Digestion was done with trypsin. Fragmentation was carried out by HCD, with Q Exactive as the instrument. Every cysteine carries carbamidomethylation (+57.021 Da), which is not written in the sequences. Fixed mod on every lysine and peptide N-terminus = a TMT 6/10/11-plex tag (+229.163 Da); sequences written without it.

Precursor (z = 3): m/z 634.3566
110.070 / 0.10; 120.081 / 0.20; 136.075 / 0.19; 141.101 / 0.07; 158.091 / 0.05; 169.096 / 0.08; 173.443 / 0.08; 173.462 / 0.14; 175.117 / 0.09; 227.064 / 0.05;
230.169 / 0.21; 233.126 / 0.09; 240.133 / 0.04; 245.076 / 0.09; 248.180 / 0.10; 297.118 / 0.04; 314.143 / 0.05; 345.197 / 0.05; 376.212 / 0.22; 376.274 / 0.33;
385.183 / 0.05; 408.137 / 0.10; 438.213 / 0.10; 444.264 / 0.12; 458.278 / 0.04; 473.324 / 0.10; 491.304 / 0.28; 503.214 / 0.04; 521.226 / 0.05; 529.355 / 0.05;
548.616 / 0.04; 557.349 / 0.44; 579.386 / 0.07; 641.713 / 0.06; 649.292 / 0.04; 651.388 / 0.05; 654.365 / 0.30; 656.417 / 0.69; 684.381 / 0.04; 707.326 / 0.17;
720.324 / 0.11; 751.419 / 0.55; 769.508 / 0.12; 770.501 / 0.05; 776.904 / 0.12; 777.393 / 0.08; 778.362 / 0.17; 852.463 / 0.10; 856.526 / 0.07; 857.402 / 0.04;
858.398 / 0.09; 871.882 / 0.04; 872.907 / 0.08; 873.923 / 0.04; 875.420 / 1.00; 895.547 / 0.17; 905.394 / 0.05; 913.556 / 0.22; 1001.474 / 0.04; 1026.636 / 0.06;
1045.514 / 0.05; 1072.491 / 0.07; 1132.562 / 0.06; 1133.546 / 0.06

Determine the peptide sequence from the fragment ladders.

Charge 3+ and m/z 634.3566 put the neutral mass of the precursor at 1900.048 Da.

With water plus a proton (19.018) as the starting point, the y ladder from the C-terminus reads:
y1 175.117: +156.099 = R
y? 707.326: +532.209 = a gap, left open
y? 778.362: +71.036 = A
y? 875.420: +97.058 = P
y? 1045.514: +170.094 = a gap that could be A + V, or G + L/I
y? 1132.562: +87.048 = S
Delta (MH+ - last y): 768.49 = a gap, left open

b ladder as read from the N-terminus, with a proton (1.007) as the base:
b1 345.197: +344.190 = D with the terminal +229.16
b2 444.264: +99.067 = V
b3 557.349: +113.085 = L/I
b4 656.417: +99.068 = V
b5 769.508: +113.091 = L/I
b6 856.526: +87.018 = S
b7 913.556: +57.030 = G
b8 1026.636: +113.080 = L/I

Together the steps give DVLVLSGLPA[gap 532.209]R, with each open stretch written as its mass. L stands for leucine or isoleucine, which have the same mass.

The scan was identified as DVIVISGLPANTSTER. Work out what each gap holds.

NTSTE weighs 532.213, for the gap of 532.209.
Total: 1900.047 Da calculated, 1900.048 Da from the precursor.

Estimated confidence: 99%
Labelled peaks: [(141.101, "internal PA-CO"), (158.091, "y1-NH3"), (169.096, "internal PA"), (175.117, "y1"), (230.169, "cleaved tag"), (345.197, "b1"), (438.213, "y8²⁺"), (444.264, "b2"), (529.355, "a3"), (557.349, "b3"), (656.417, "b4"), (707.326, "y6"), (769.508, "b5"), (778.362, "y7"), (856.526, "b6"), (857.402, "y8-H2O"), (858.398, "y8-NH3"), (875.420, "y8"), (895.547, "b7-H2O"), (913.556, "b7"), (1026.636, "b8"), (1045.514, "y10"), (1132.562, "y11")]